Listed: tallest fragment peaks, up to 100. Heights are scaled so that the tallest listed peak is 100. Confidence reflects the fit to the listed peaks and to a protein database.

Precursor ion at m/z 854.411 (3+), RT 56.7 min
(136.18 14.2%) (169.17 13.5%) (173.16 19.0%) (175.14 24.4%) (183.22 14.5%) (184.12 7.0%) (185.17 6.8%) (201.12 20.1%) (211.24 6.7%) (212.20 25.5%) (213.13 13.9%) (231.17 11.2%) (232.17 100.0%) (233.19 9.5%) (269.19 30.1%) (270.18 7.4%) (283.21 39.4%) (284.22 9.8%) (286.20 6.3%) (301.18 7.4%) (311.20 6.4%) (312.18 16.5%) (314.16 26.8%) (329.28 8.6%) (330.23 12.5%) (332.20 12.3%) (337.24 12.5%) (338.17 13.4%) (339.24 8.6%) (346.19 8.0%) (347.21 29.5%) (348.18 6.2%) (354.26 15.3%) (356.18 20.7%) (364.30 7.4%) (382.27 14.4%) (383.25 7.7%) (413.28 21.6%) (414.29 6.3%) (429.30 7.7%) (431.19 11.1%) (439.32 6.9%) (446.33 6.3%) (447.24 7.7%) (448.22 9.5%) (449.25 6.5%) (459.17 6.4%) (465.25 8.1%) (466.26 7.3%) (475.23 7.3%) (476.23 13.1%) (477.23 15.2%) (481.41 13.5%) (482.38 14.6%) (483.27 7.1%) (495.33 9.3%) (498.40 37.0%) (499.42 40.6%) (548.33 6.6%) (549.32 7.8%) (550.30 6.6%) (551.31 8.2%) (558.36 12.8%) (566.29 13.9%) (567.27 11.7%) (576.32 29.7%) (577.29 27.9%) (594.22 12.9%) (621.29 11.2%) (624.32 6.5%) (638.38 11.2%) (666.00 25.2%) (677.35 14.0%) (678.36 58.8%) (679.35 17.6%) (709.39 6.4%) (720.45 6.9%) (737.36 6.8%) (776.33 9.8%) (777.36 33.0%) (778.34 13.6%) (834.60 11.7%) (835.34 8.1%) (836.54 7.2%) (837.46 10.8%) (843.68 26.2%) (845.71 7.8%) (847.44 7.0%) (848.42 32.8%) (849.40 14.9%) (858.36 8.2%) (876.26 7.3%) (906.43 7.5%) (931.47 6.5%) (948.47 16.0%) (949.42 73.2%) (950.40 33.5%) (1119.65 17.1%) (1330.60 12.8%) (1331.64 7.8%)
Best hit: VTETYPANPNGSPNGITAVTTEN[Deamidated]GR
Certainty: very high
Mods: deamidation on N23
Molecular formula: C107H169N31O42
Share of listed intensity explained: 52%
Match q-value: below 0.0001
Precursor neutral mass: 2560.211 Da
Ions assigned: 175.14: y1, 232.17: y2, 347.21: y3, 476.23: y4, 577.29: y5, 678.36: y6, 777.36: y7, 848.42: y8, 949.42: y9, 475.23: y9++, 1119.65: y11, 1330.60: y13, 666.00: y13++, 709.39: y14++, 843.68: y17++, 201.12: b2, 330.23: b3, 431.19: b4, 594.22: b5, 459.17: y4-NH3, 931.47: y9-H2O, 834.60: y17-H2O++, 183.22: b2-H2O, 312.18: b3-H2O, 413.28: b4-H2O, 576.32: b5-H2O, 858.36: b8-H2O, 173.16: a2, 566.29: a5, 136.18: immonium Y, 414.29: b4-H2O 13C, 679.35: y6 13C, 778.34: y7 13C, 849.40: y8 13C, 950.40: y9 13C, 1331.64: y13 13C

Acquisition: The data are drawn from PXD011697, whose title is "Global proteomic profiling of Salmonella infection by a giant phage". The sample is from Salmonella phage SPN3US. Experimental condition: material: cells; medium: M9CA medium with glucose. Protein digestion was performed with trypsin. Analysis was carried out on Orbitrap Fusion Lumos. MS2 resolution: low (0.5 m/z tolerance).